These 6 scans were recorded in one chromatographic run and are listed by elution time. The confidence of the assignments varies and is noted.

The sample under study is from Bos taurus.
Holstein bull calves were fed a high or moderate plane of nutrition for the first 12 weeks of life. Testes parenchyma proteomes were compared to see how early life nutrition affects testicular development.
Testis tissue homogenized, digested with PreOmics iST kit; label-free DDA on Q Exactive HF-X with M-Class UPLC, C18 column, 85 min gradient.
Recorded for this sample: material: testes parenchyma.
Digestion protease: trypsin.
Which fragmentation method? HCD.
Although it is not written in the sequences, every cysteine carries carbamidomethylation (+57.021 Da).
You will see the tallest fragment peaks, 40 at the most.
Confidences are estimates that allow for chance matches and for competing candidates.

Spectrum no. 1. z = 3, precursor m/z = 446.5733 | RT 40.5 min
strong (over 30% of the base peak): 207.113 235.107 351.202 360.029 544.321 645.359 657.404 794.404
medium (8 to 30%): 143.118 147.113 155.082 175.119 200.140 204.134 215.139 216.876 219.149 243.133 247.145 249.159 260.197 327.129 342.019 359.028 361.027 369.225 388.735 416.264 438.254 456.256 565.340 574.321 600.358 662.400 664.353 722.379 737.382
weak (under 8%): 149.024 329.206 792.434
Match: LELEGHSPSGLAK (60%); else something else (40%)
Fragment annotation:
mz,ion
147.113,y1
243.133,b2
200.140,y2-H2O
215.139,a2

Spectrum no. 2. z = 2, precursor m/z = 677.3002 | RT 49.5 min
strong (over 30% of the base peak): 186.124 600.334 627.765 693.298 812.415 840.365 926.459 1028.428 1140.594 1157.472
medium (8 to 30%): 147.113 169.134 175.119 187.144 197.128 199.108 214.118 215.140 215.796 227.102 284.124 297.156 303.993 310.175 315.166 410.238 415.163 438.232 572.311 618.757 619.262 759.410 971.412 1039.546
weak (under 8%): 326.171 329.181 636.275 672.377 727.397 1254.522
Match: VPEGMFGTCAER (99%)
Calculated monoisotopic mass: 1352.5853 Da; Taxon: Bos taurus
Fragment annotation:
mz,ion
175.119,y1
636.275,y5
693.298,y6
840.365,y7
971.412,y8
1028.428,y9
1157.472,y10
1254.522,y11
627.765,y11++
197.128,b2
326.171,b3
618.757,y11-H2O++
169.134,a2
199.108,int(PE-CO)
227.102,int(PE)
284.124,int(PEG)
415.163,int(PEGM)
619.262,y11-H2O++ 13C
Probably co-isolated: NVTLNPDPNEIK (2+), giving y1 147.113, b2 214.118, b3 315.166, y5 600.334, y7 812.415, y8 926.459, y9 1039.546, y10 1140.594

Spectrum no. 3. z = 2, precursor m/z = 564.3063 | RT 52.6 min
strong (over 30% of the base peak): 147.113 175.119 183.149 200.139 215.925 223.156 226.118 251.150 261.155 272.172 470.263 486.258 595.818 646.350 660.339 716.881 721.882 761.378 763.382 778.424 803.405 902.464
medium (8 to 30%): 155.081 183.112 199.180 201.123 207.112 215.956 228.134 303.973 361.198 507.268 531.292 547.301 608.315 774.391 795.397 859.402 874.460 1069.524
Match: GVPLDTAGLER (90%)
Calculated monoisotopic mass: 1126.5982 Da; Taxon: Bos taurus
Fragment annotation:
mz,ion
175.119,y1
646.350,y6
761.378,y7
874.460,y8
486.258,y9++

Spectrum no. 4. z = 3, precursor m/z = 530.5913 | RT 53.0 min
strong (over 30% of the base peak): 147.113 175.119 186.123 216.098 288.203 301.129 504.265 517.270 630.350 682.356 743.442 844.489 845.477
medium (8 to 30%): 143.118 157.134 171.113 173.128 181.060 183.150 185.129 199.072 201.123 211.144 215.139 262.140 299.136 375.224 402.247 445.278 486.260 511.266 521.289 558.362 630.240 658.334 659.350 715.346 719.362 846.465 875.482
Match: YHPLFGNQEELDK (99%)
Calculated monoisotopic mass: 1588.7522 Da; Taxon: Bos taurus
Fragment annotation:
mz,ion
147.113,y1
262.140,y2
375.224,y3
504.265,y4
301.129,b2
511.266,b4
658.334,b5
486.260,y4-H2O

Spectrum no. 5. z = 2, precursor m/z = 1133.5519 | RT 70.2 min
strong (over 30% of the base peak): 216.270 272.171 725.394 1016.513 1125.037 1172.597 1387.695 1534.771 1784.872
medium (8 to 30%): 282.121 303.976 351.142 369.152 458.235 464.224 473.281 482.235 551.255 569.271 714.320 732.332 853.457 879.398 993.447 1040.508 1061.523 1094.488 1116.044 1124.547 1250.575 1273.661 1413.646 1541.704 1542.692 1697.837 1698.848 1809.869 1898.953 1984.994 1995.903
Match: DSNGARMLTLITEQFMADPR (90%)
Calculated monoisotopic mass: 2265.0882 Da
Fragment annotation:
mz,ion
272.171,y2
458.235,y4
993.447,y8
1094.488,y9
1534.771,y13
1172.597,b11
1273.661,b12
1124.547,precursor-H2O++
1125.037,precursor-NH3++

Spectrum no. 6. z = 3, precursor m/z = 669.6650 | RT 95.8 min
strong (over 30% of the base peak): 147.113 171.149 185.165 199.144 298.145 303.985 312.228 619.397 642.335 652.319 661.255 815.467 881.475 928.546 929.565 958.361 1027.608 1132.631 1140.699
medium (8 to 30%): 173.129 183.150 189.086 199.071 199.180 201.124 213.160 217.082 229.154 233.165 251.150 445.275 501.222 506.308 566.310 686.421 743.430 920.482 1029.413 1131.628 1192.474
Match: AFCEPGNVENNGVLAFIR (60%); else something else (40%)
Fragment annotation:
mz,ion
506.308,y4
619.397,y5
445.275,y8++
1132.631,y10
Probably co-isolated: VVLVLELQGLQK (2+), giving y1 147.113, b2 199.144, b3 312.228, y6 686.421, y7 815.467, y8 928.546, y9 1027.608, y10 1140.699